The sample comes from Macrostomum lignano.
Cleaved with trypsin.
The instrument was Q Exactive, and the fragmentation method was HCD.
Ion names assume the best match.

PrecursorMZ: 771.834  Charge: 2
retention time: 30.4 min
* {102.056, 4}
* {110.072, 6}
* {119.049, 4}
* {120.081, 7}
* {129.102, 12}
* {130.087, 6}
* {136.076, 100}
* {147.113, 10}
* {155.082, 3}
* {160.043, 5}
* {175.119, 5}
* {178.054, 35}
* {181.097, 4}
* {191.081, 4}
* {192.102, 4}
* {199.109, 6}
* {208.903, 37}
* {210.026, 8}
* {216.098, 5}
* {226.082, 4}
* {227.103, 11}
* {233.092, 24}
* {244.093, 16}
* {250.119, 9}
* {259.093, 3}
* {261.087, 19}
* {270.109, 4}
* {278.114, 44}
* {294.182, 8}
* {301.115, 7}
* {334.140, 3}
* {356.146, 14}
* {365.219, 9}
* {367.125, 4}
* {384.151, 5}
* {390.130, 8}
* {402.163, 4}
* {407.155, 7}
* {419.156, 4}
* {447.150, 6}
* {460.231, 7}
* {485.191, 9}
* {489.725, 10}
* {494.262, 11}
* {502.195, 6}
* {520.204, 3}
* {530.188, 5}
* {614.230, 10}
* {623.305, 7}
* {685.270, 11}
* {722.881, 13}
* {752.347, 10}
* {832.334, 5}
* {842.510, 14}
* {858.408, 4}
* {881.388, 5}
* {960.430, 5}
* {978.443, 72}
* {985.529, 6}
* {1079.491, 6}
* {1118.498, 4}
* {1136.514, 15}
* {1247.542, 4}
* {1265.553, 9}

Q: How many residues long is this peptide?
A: Number of residues: 13.

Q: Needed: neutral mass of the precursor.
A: Applying (m/z − 1.00728) × 2 yields 1541.653 Da.

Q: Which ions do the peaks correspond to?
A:
147.11	y1
294.18	y2
365.22	y3
494.26	y4
623.31	y5
752.35	y6
881.39	y7
978.44	y8
489.73	y8²⁺
1079.49	y9
1136.51	y10
1265.55	y11
278.11	b2
407.16	b3
129.10	y1-H2O
130.09	y1-NH3
960.43	y8-H2O
1118.50	y10-H2O
1247.54	y11-H2O
261.09	b2-NH3
390.13	b3-NH3
447.15	b4-NH3
250.12	a2
181.10	internal-TP-H2O
199.11	internal-TP
216.10	internal-NE-CO
226.08	internal-NE-H2O
227.10	internal-PE
244.09	internal-NE
259.09	internal-EE
301.12	internal-NEG
356.15	internal-PEE
402.16	internal-NEGT
485.19	internal-PEEE
614.23	internal-PEEEE
685.27	internal-PEEEEA
102.06	E immonium
120.08	F immonium
136.08	Y immonium

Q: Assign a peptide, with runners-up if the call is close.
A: YNEGTPEEEEAFK (99%)

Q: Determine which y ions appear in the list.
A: y1, y2, y3, y4, y5, y6, y7, y8, y9, y10 and y11.

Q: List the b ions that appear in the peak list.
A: b2 and b3.

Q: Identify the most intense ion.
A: Peak m/z 136.076 -> Y immonium: the immonium ion of tyrosine.